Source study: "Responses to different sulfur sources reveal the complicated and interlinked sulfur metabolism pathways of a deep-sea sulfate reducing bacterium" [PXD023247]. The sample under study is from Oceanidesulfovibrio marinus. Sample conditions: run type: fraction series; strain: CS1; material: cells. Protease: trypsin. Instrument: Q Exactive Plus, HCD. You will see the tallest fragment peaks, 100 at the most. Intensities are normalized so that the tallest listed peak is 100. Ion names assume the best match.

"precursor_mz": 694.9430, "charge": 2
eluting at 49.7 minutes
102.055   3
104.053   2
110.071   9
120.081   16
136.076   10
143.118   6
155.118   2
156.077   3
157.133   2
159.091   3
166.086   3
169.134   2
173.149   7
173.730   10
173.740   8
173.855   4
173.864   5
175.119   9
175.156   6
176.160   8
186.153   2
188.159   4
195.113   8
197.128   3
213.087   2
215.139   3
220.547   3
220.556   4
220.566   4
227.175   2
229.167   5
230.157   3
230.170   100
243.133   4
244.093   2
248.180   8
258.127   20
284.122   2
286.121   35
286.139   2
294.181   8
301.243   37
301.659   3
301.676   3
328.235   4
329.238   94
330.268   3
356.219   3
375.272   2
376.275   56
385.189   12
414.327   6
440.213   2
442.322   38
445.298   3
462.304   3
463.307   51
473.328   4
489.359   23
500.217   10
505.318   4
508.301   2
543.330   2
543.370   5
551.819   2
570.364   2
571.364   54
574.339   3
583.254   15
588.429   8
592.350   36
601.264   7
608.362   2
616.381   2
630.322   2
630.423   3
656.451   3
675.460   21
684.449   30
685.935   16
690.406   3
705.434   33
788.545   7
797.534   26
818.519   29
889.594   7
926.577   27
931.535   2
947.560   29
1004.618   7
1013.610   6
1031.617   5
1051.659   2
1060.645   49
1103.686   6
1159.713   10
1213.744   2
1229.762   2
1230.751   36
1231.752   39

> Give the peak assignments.
ion	m/z
y1	376.275
y2	463.307
y3	592.350
y4	705.434
y5	818.519
y6	947.560
y7	1060.645
b1	329.238
b2	442.322
b3	571.364
b4	684.449
b5	797.534
b6	926.577
b7	1013.610
y2-H2O	445.298
y3-H2O	574.339
a1	301.243
a2	414.327
a3	543.370
a4	656.451
prec-H2O^2+	685.935
int(IE-CO)	215.139
int(LL)	227.175
int(IE)	243.133
int(IEL)	356.219
E immonium	102.055
whole tag	230.170

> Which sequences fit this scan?
(tmt)-VIELLESK(tmt) (very high)